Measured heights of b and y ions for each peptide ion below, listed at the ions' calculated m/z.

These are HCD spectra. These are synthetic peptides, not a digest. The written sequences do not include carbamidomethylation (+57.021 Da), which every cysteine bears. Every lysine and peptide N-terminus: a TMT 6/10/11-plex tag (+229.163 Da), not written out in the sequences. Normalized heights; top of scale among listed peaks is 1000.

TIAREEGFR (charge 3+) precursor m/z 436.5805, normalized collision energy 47
- 175.119; 870 = y1
- 322.187; 110 = y2
- 331.218; 1000 = b1
- 336.224; 80 = b4(2+)
- 379.209; 440 = y3
- 400.745; 100 = b5(2+)
- 432.720; 130 = y7(2+)
- 444.302; 530 = b2
- 465.266; 190 = b6(2+)
- 493.777; 70 = b7(2+)
- 508.251; 310 = y4
- 515.339; 300 = b3
- 637.294; 280 = y5

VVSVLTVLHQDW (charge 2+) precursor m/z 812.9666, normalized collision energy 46
- 205.097; 140 = y1
- 320.124; 60 = y2
- 329.239; 840 = b1
- 428.307; 590 = b2
- 448.183; 20 = y3
- 515.339; 990 = b3
- 585.242; 30 = y4
- 614.407; 1000 = b4
- 727.492; 680 = b5
- 828.539; 480 = b6
- 927.608; 40 = b7
- 1040.692; 20 = b8

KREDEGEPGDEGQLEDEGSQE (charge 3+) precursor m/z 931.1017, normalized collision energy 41
- 148.060; 60 = y1
- 276.119; 80 = y2
- 372.268; 50 = b2(2+)
- 436.790; 40 = b3(2+)
- 494.303; 510 = b4(2+)
- 558.824; 140 = b5(2+)
- 587.335; 80 = b6(2+)
- 587.428; 40 = b1
- 651.856; 660 = b7(2+)
- 700.383; 60 = b8(2+)
- 728.893; 90 = b9(2+)
- 786.407; 1000 = b10(2+)
- 850.928; 190 = b11(2+)
- 879.439; 290 = b12(2+)
- 943.468; 390 = b13(2+)
- 987.599; 160 = b4
- 1000.010; 30 = b14(2+)
- 1064.532; 30 = b15(2+)
- 1122.045; 70 = b16(2+)
- 1173.663; 30 = b6
- 1302.705; 110 = b7

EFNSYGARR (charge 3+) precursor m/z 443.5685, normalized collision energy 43
- 166.114; 10 = y2(2+)
- 175.119; 960 = y1
- 201.632; 20 = y3(2+)
- 230.143; 70 = y4(2+)
- 311.675; 90 = y5(2+)
- 331.220; 300 = y2
- 355.191; 80 = y6(2+)
- 359.213; 1000 = b1
- 402.257; 20 = y3
- 412.212; 50 = y7(2+)
- 459.279; 150 = y4
- 485.746; 150 = y8(2+)
- 506.281; 580 = b2
- 577.793; 40 = b8(2+)
- 620.324; 410 = b3
- 622.342; 50 = y5
- 707.356; 120 = b4
- 709.374; 30 = y6
- 823.417; 10 = y7
- 927.441; 10 = b6
- 970.485; 10 = y8

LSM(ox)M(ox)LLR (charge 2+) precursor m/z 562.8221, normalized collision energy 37
- 175.119; 1000 = y1
- 288.203; 60 = y2
- 343.254; 260 = b1
- 401.287; 120 = y3
- 430.286; 140 = b2
- 548.323; 40 = y4
- 577.322; 100 = b3
- 724.357; 60 = b4
- 782.390; 40 = y6
- 837.441; 60 = b5